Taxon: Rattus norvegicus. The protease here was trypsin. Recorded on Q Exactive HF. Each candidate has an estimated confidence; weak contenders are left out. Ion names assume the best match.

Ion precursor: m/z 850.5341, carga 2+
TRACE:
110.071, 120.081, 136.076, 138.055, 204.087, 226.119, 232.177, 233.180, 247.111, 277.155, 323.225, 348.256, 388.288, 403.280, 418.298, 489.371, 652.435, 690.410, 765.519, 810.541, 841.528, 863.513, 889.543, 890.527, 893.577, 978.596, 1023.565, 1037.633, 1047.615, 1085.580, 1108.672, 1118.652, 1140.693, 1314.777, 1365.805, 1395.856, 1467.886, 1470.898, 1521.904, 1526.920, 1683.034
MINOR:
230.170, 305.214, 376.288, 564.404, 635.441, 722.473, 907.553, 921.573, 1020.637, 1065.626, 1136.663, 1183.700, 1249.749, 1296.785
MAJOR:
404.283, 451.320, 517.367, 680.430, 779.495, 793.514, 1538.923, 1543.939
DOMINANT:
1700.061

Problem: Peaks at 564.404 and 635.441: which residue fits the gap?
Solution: Gap 71.037: alanine (A), residue mass 71.037.

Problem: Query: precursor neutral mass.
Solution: 1699.054 Da, found by subtracting 1.00728 from the m/z and multiplying the difference by 2.

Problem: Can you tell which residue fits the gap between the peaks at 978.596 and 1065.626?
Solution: The separation is 87.030, consistent with serine (S) at residue mass 87.032.

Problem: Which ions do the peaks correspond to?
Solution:
imm(Y) 136.076
int. IY 277.155
tag ion 305.214
a1 376.288
b1 404.283
y1 451.320
a2 489.371
b2 517.367
y2 564.404
y3 635.441
a3 652.435
b3 680.430
y4 722.473
a4 765.519
y5 779.495
b4 793.514
precursor-H2O++ 841.528
y6-H2O 889.543
y6-NH3 890.527
a5 893.577
y6 907.553
b5 921.573
b6 978.596
y7 1020.637
a7 1037.633
b7-H2O 1047.615
b7 1065.626
a8 1108.672
b8-H2O 1118.652
b8 1136.663
y8 1183.700
b9 1249.749
y9 1296.785
precursor 1700.061

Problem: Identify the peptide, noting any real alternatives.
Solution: [TMTpro]-VIYLQGSALK[TMTpro]
How sure: confident, 99%